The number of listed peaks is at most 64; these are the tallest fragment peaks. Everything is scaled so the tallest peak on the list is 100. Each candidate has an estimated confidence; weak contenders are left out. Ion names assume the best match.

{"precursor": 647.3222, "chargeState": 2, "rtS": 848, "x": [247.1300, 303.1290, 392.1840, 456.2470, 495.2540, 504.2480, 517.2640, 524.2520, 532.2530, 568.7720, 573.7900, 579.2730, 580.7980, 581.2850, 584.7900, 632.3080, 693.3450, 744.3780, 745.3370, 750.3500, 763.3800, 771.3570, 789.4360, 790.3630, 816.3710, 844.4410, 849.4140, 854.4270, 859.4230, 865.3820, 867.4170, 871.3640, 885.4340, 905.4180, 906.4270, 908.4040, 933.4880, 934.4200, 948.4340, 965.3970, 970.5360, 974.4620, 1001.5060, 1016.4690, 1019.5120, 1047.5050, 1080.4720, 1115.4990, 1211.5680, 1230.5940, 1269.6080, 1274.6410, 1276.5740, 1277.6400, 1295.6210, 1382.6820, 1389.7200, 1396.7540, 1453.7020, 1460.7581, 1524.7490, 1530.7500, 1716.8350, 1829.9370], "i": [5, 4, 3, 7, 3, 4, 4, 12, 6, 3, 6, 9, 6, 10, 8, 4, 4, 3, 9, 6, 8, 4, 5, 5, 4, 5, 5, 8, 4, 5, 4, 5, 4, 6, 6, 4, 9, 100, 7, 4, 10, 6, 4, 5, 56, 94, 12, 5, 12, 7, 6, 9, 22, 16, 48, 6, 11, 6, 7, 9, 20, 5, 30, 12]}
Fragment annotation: y(2) 247.1300, b(9) 2+ 524.2520, b(4) 579.2730, b(10) 2+ 580.7980, b(6) 790.3630, y(8)-NH3 854.4270, a(8) 906.4270, b(8) 934.4200, y(9) 970.5360, a(9) 1019.5120, b(9) 1047.5050
Proposed peptides:
  YC[Carbamidomethyl]VRPNSGIID - very strong
PTMs: carbamidomethylation on C2
Formula: C55H88N16O18S
Error: +8.9 ppm
Bonds covered: 6 of 10
Organism: Mus musculus

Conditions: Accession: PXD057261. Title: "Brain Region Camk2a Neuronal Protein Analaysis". Sample source (organism): Mus musculus. Digestion of the proteins employed trypsin. The mass spectrometer was timsTOF Pro.